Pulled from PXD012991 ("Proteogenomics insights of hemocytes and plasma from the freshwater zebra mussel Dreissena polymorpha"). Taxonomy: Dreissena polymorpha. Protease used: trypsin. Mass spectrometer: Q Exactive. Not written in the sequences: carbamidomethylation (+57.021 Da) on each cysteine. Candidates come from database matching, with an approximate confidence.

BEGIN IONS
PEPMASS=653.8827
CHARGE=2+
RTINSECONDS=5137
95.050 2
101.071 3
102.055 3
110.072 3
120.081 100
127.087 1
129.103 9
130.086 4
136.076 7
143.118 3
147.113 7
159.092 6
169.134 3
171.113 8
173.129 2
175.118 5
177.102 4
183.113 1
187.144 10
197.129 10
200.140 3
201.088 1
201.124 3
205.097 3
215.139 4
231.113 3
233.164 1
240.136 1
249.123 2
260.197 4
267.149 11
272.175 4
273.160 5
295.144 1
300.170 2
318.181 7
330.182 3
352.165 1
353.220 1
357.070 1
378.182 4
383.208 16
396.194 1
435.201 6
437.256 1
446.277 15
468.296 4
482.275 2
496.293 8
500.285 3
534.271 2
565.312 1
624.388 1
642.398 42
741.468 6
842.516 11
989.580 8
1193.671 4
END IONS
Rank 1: IGFFTVPVWLK (confidence 99%)
Mods: none
Theoretical neutral mass: 1305.7485 Da
Precursor mass error: +1.8 ppm
Intensity explained: 81%
Backbone bonds with an ion: 9 of 10
Order not shown by the fragments: P7-V8
Assignments:
- 147.113: y(1)
- 260.197: y(2)
- 446.277: y(3)
- 642.398: y(5)
- 741.468: y(6)
- 842.516: y(7)
- 989.580: y(8)
- 1193.671: y(10)
- 171.113: b(2)
- 318.181: b(3)
- 129.103: y(1)-H2O
- 130.086: y(1)-NH3
- 300.170: b(3)-H2O
- 143.118: a(2)
- 169.134: int(VP-CO)
- 173.129: int(TV-CO)
- 177.102: int(GF-CO)
- 183.113: int(TV-H2O)
- 197.129: int(VP)
- 201.124: int(TV)
- 205.097: int(GF)
- 231.113: int(FT-H2O)
- 249.123: int(FT)
- 267.149: int(FF-CO)
- 295.144: int(FF)
- 352.165: int(GFF)
- 378.182: int(FFT-H2O)
- 383.208: int(PVW)
- 396.194: int(FFT)
- 482.275: int(VPVW)
- 496.293: int(PVWL)
- 120.081: imm. F
- 159.092: imm. W